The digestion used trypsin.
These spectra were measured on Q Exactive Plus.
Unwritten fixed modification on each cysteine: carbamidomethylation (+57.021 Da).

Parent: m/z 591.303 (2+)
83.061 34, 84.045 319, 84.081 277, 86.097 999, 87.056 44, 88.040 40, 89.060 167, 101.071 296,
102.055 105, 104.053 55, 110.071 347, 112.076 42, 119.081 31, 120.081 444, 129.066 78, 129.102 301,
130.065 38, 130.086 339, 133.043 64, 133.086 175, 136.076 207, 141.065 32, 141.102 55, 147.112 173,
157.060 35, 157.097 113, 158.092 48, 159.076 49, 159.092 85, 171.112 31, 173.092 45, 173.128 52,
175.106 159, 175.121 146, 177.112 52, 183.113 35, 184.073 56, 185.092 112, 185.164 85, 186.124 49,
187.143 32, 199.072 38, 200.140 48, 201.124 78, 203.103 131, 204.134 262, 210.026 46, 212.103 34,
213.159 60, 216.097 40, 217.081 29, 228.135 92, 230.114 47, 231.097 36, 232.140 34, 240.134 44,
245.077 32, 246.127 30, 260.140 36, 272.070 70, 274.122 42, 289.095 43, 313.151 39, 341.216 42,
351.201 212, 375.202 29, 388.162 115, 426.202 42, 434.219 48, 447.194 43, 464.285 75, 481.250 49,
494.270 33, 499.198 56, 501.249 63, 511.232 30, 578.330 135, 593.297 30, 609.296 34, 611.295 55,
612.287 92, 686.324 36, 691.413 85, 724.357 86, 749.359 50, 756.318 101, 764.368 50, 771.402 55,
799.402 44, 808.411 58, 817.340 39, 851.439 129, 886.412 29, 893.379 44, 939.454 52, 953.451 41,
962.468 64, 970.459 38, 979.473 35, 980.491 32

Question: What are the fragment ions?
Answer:
147.112	y1
204.134	y2
351.201	y3
464.285	y4
578.330	y5
691.413	y6
851.439	y7
203.103	b2
129.102	y1-H2O
130.086	y1-NH3
186.124	y2-H2O
962.468	y8-NH3
185.092	b2-H2O
313.151	b3-H2O
175.106	a2
341.216	int(INL)
375.202	int(NLF)
388.162	int(CIN)
501.249	int(CINL)
84.045	Q-NH3 immonium
84.081	K-NH3 immonium
86.097	L/I immonium
87.056	N immonium
101.071	Q immonium
120.081	F immonium
133.043	C(cam) immonium

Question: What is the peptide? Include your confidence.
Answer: {"TTQCINLFGK": "99%"}

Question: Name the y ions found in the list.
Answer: y1, y2, y3, y4, y5, y6 and y7.

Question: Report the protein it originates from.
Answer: Disintegrin and metalloproteinase domain-containing protein 18 (JEQ12_013261, A0A835ZN86), residues 1216 to 1225 (not unique: other genes encoding it, 1).